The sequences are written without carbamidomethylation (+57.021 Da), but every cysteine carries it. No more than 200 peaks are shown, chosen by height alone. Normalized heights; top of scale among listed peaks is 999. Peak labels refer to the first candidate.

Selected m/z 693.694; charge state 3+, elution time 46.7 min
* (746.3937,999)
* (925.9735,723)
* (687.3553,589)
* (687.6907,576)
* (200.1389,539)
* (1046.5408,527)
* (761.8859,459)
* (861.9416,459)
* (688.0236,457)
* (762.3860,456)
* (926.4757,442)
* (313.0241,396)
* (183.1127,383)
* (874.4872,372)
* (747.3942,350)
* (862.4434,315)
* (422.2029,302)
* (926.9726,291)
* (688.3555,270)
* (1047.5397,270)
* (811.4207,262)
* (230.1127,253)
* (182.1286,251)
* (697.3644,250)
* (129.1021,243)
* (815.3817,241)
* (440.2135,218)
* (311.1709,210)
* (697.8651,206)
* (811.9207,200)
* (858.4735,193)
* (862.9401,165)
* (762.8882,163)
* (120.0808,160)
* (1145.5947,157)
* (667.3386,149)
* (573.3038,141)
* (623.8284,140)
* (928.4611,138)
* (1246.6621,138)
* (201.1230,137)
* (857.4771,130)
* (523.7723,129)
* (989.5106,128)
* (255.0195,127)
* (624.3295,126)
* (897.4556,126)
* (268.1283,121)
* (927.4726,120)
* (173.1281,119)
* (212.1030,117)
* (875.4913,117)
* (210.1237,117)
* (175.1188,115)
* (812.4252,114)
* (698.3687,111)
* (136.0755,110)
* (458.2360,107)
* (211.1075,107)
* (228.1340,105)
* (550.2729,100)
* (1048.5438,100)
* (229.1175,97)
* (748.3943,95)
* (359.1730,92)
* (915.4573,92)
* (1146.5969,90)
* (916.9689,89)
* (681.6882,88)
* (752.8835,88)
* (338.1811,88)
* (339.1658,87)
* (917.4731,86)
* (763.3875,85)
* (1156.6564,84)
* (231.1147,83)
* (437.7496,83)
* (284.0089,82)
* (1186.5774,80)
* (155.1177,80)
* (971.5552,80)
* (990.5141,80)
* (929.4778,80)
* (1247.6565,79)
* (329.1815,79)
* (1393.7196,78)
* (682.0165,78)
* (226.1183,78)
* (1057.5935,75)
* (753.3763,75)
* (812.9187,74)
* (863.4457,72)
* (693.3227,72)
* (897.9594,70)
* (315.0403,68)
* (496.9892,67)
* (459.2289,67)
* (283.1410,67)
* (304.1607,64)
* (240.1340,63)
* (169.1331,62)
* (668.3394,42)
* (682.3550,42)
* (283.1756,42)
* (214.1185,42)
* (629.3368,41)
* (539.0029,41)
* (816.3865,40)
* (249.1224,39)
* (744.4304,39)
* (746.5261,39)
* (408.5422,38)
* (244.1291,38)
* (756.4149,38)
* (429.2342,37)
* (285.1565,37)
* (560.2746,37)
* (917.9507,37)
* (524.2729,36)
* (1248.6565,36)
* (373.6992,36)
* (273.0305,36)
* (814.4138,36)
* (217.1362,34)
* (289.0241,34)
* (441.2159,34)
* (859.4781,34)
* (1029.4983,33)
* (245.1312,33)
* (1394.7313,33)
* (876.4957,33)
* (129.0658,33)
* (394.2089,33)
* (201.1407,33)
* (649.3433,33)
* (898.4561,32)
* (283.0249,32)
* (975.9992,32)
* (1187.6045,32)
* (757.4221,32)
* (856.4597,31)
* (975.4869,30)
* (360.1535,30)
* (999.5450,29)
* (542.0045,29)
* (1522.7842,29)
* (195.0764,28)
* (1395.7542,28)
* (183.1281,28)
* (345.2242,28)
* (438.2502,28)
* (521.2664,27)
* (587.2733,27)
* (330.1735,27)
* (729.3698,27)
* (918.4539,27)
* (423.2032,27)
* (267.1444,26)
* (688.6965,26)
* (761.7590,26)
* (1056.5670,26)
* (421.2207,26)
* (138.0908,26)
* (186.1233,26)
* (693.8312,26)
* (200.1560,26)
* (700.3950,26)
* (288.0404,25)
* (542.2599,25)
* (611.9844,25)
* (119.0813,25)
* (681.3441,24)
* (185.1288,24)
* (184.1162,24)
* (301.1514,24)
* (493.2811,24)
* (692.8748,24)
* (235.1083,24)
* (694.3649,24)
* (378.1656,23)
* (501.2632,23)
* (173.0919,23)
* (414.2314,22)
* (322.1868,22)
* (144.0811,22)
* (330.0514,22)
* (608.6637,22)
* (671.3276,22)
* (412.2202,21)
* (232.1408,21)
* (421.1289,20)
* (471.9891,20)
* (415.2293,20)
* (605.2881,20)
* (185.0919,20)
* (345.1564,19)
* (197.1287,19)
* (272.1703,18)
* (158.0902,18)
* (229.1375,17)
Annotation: 120.0808 = imm. F, 129.0658 = int(GA), 158.0902 = y1-NH3, 169.1331 = int(PV-CO), 173.0919 = int(AT), 173.1281 = int(TV-CO), 175.1188 = y1, 183.1127 = int(TV-H2O), 184.1162 = int(TV-H2O) iso1, 186.1233 = int(VN-CO), 197.1287 = int(PV), 200.1389 = a2, 201.1230 = int(TV), 201.1407 = a2 iso1, 210.1237 = b2-H2O, 211.1075 = b2-NH3, 212.1030 = int(GAT-H2O), 214.1185 = int(VN), 228.1340 = b2, 229.1175 = int(VE), 229.1375 = b2 iso1, 230.1127 = int(GAT), 231.1147 = int(FT-H2O), 244.1291 = int(DK), 249.1224 = int(FT), 267.1444 = b3-H2O, 268.1283 = b3-NH3, 285.1565 = b3, 301.1514 = int(GDK), 311.1709 = int(PVN), 322.1868 = y2, 329.1815 = int(VGAT), 338.1811 = b4-H2O, 339.1658 = b4-NH3, 360.1535 = int(EFT-H2O), 373.6992 = y6^2+, 378.1656 = int(EFT), 429.2342 = y7-NH3^2+, 437.7496 = y7^2+, 438.2502 = y7^2+ iso1, 440.2135 = b5-NH3, 441.2159 = b5-NH3 iso1, 523.7723 = y9^2+, 524.2729 = y9^2+ iso1, 550.2729 = y4, 573.3038 = y10^2+, 623.8284 = y11^2+, 624.3295 = y11^2+ iso1, 649.3433 = y5, 667.3386 = b7-H2O, 668.3394 = b7-H2O iso1, 687.3553 = prec-H2O^3+, 687.6907 = prec-H2O^3+ iso1, 688.0236 = prec-H2O^3+ iso2, 688.3555 = prec-H2O^3+ iso3, 697.3644 = y12^2+, 697.8651 = y12^2+ iso1, 698.3687 = y12^2+ iso2, 729.3698 = y6-NH3, 746.3937 = y6, 747.3942 = y6 iso1, 748.3943 = y6 iso2, 752.8835 = y13-H2O^2+, 761.8859 = y13^2+, 762.3860 = y13^2+ iso1, 762.8882 = y13^2+ iso2, 763.3875 = y13^2+ iso3, 811.4207 = y14^2+, 811.9207 = y14^2+ iso1, 812.4252 = y14^2+ iso2, 814.4138 = b8-H2O, 815.3817 = b8-NH3, 816.3865 = b8-NH3 iso1, 861.9416 = y15^2+, 862.4434 = y15^2+ iso1, 862.9401 = y15^2+ iso2, 863.4457 = y15^2+ iso3, 874.4872 = y7, 875.4913 = y7 iso1, 876.4957 = y7 iso2, 897.4556 = y16^2+, 897.9594 = y16^2+ iso1, 898.4561 = y16^2+ iso2, 915.4573 = b9-H2O, 916.9689 = y17-H2O^2+, 917.4731 = y17-H2O^2+ iso1, 925.9735 = y17^2+, 926.4757 = y17^2+ iso1, 926.9726 = y17^2+ iso2, 927.4726 = y17^2+ iso3, 989.5106 = y8, 990.5141 = y8 iso1, 1029.4983 = y9-NH3, 1046.5408 = y9, 1047.5397 = y9 iso1, 1048.5438 = y9 iso2, 1145.5947 = y10, 1146.5969 = y10 iso1, 1186.5774 = b12-H2O, 1246.6621 = y11, 1247.6565 = y11 iso1, 1248.6565 = y11 iso2, 1393.7196 = y12, 1394.7313 = y12 iso1, 1522.7842 = y13
Interpretation: QVGATVEFTVGDKPVNNFR at M+1 0.90
Modifications: none
Elemental formula: C92H144N26O29
Monoisotopic mass: 2077.0593 Da
Share of listed intensity explained: 76%
From protein: Protein unc-119 homolog A (UNC119, Q13432)
Taxon: Homo sapiens
Order taken from the database: Q1-V2

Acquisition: The analysed material came from Homo sapiens. The proteins were cleaved with trypsin. Fragmentation | HCD.